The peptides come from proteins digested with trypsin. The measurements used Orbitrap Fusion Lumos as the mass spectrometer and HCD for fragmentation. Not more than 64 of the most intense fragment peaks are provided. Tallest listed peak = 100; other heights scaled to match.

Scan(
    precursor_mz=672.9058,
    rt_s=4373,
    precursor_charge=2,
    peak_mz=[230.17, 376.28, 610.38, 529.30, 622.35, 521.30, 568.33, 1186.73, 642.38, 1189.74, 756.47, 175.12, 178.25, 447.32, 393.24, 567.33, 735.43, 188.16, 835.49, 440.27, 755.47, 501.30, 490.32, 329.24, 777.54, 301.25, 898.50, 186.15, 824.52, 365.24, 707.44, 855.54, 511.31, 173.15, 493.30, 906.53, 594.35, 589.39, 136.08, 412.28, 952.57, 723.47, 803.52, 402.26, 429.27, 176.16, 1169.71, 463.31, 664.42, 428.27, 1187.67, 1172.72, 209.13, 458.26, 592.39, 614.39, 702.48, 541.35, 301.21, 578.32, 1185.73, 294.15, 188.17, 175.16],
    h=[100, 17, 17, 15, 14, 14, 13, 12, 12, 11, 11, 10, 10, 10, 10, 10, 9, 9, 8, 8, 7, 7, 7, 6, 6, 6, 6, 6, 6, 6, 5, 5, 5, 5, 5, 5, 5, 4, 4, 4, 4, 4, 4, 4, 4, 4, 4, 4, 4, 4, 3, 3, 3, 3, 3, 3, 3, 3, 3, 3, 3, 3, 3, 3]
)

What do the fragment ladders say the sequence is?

Precursor m/z 672.9058, charge 2+, neutral mass 1343.797 Da.

The y-ion series, read from the C-terminus, with a start of 19.018 (water plus a proton):
y1 376.28: +357.26 = K(+229.16)
y2 447.32: +71.04 = A
y3 610.38: +163.06 = Y
y4 723.47: +113.09 = L/I
y5 824.52: +101.05 = T
y6 952.57: +128.05 = Q
From the last y ion to the intact peptide (MH+): 392.23 = Y with the terminal +229.16

We read the b series from the N-terminus, starting from a proton (1.007):
b1 393.24: +392.23 = Y with the terminal +229.16
b2 521.30: +128.06 = Q
b3 622.35: +101.05 = T
b4 735.43: +113.08 = L/I
b5 898.50: +163.07 = Y
What remains between the final b ion and the whole peptide (MH+, less water)? 428.29 = possibly A + K(+229.16) (order not shown)

The peptide that matches is [+229.1629]-YQTIYAK[+229.1629], with a calculated mass of 1343.785 Da. These steps cannot tell L from I.

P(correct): 99%
Annotation:
cleaved tag: 230.17
y1: 376.28
y3: 610.38
b3: 622.35
b2: 521.30
y2: 447.32
b1: 393.24
b4: 735.43
b5: 898.50
y5: 824.52
a1: 365.24
a4: 707.44
a2: 493.30
a3: 594.35
immonium Y: 136.08
y6: 952.57
y4: 723.47